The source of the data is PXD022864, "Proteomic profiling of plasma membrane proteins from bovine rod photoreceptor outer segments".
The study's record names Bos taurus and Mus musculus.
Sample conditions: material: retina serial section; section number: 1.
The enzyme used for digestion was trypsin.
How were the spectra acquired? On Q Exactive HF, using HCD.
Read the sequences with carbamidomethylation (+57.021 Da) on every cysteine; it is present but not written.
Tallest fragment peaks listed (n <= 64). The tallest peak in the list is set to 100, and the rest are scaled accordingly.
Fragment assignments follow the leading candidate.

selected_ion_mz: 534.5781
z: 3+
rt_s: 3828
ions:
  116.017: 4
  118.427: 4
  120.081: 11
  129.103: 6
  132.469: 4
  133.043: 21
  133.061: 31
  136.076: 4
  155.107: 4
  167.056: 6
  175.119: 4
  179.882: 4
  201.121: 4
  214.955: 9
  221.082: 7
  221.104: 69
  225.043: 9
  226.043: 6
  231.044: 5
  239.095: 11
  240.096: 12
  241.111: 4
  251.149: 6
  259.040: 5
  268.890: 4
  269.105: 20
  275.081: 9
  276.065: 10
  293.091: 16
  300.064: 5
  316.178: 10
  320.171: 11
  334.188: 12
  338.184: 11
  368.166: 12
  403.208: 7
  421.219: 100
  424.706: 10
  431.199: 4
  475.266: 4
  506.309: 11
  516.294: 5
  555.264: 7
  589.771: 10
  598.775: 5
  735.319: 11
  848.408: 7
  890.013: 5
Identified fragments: 133.061 is y1 +N, 293.091 is y2 +C, 269.105 is b2 +MH, 735.319 is b6, 368.166 is b6²⁺, 848.408 is b7 +L, 424.706 is b7²⁺, 555.264 is b9²⁺ +FN, 598.775 is b10²⁺ +S, 275.081 is y2-H2O, 276.065 is y2-NH3, 589.771 is b10-H2O²⁺, 241.111 is a2, 320.171 is internal SLH-H2O, 338.184 is internal SLH, 120.081 is imm F, 133.043 is imm C(cam)
Top hit: MHESLHLFNSICN
Confidence in the match: very strong
Runners-up: none
Matched intensity: 37%; Bond coverage: 7 of 12; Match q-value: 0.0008; Precursor neutral mass: 1600.712 Da